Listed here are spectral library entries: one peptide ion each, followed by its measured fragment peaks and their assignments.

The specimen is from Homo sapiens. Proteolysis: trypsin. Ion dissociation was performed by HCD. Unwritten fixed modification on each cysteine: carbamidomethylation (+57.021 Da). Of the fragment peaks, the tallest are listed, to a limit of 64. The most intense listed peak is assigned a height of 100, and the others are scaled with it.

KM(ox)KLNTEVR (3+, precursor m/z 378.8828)
112.088(3%) "R-NH3 immonium", 120.082(5%),
122.082(3%), 129.053(9%),
129.103(48%), 130.087(5%),
147.113(6%), 157.084(4%),
158.093(6%) "y1-NH3", 171.114(4%),
175.120(33%) "y1", 185.166(6%),
185.532(4%), 195.114(8%),
199.059(8%), 199.110(5%),
203.053(6%), 209.646(7%),
212.141(19%) "b2-CH4SO", 217.119(9%),
234.990(5%), 248.951(4%),
266.963(4%), 274.189(100%) "y2",
275.673(10%), 285.161(11%),
326.678(7%), 327.962(5%),
328.683(9%), 340.531(8%),
345.871(29%), 346.204(39%),
346.534(9%), 351.875(91%),
357.550(24%) "parent-CH4SO 3+", 361.173(64%),
361.532(5%), 362.071(7%),
364.507(5%), 367.201(35%),
367.870(12%), 373.208(75%) "parent-NH3 3+",
385.221(9%) "y3-H2O", 403.233(62%) "y3",
421.745(6%) "y7-NH3 2+", 430.255(22%) "y7 2+",
458.763(7%), 462.770(8%),
471.775(49%) "y8-CH4SO 2+", 495.256(6%) "y8-NH3 2+",
500.291(8%) "b4-NH3", 503.775(22%) "y8 2+",
504.282(77%) "y4", 504.353(7%),
515.261(9%), 547.251(19%),
559.313(18%), 590.327(8%),
618.326(35%) "y5", 636.321(6%),
661.368(6%), 731.408(40%) "y6",
765.188(5%)
ID confidence: 99%

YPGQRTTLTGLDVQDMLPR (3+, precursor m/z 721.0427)
120.081(37%), 136.076(55%) "Y immonium",
143.118(8%), 147.113(7%),
171.113(18%), 175.119(20%) "y1",
187.108(9%), 215.103(8%),
228.135(10%), 233.128(9%) "a2",
235.108(9%), 244.094(11%),
255.146(8%) "y2-NH3", 272.172(25%) "y2",
286.140(14%) "internal GLD", 299.172(16%),
357.178(10%), 384.261(9%),
385.256(14%) "y3", 414.200(9%),
416.262(13%), 472.287(9%) "internal RTTL",
499.294(7%), 509.273(10%),
516.297(34%) "y4", 517.309(29%),
527.283(9%), 529.310(29%),
538.281(7%) "b10 2+", 570.804(24%),
580.824(8%), 600.347(42%),
616.379(22%), 631.323(39%) "y5",
652.335(27%) "b12 2+", 711.910(7%),
713.431(12%), 742.357(13%) "y6-NH3",
744.436(45%), 759.382(58%) "y6",
782.451(8%), 815.474(100%),
828.459(15%), 858.450(34%) "y7",
912.494(8%), 914.543(35%),
917.486(9%) "b8", 929.526(8%),
938.480(7%), 939.398(8%),
951.002(18%) "y17 2+", 973.477(39%) "y8",
999.526(22%) "y18 2+", 1029.569(55%),
1043.555(7%), 1075.556(15%) "b10",
1083.640(10%), 1100.609(22%),
1140.606(12%), 1143.584(16%) "y10",
1157.628(51%), 1188.639(8%) "b11",
1244.632(8%) "y11", 1303.668(21%) "b12"
ID confidence: 99%

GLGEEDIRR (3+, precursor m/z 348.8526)
110.071(1%), 112.087(1%) "R-NH3 immonium",
129.102(3%), 130.086(1%),
141.066(4%), 143.118(42%) "a2",
147.113(2%), 159.076(7%) "internal GE-CO",
171.113(6%) "b2", 175.119(10%) "y1",
187.071(6%) "internal GE", 201.123(5%),
222.655(25%) "y3 2+", 236.139(1%),
244.166(2%), 253.165(2%),
270.192(1%) "internal IR", 280.169(4%) "y4 2+",
284.009(4%), 288.203(2%),
306.991(1%), 314.192(3%) "y2-NH3",
335.685(2%) "y5-H2O 2+", 344.690(10%) "y5 2+",
351.203(1%), 400.208(1%) "y6-H2O 2+",
408.236(2%), 409.211(3%) "y6 2+",
420.204(3%), 427.276(2%) "y3-NH3",
428.717(2%) "y7-H2O 2+", 429.213(2%) "y7-NH3 2+",
431.139(1%) "internal GEED", 437.722(100%) "y7 2+",
444.303(1%) "y3", 474.256(4%),
542.305(4%) "y4-NH3", 653.332(1%),
671.346(6%) "y5-NH3", 700.325(3%),
718.335(3%)
ID confidence: 99%

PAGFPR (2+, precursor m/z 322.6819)
110.072(2%), 120.082(4%) "F immonium",
123.119(2%), 129.103(3%),
134.995(2%), 136.077(2%),
140.082(1%), 141.103(25%) "a2",
143.703(2%), 149.024(2%),
151.097(4%), 157.085(2%),
169.098(10%) "b2", 175.120(4%) "y1",
201.998(2%), 213.994(3%),
232.007(2%), 251.022(3%),
255.147(16%) "y2-NH3", 264.983(9%),
272.174(4%) "y2", 272.856(2%),
287.206(3%), 299.065(12%),
305.182(3%), 306.992(3%),
345.196(2%), 411.619(2%),
476.264(49%) "y4", 481.686(2%),
492.197(2%), 531.330(6%),
547.302(100%) "y5"
ID confidence: 90%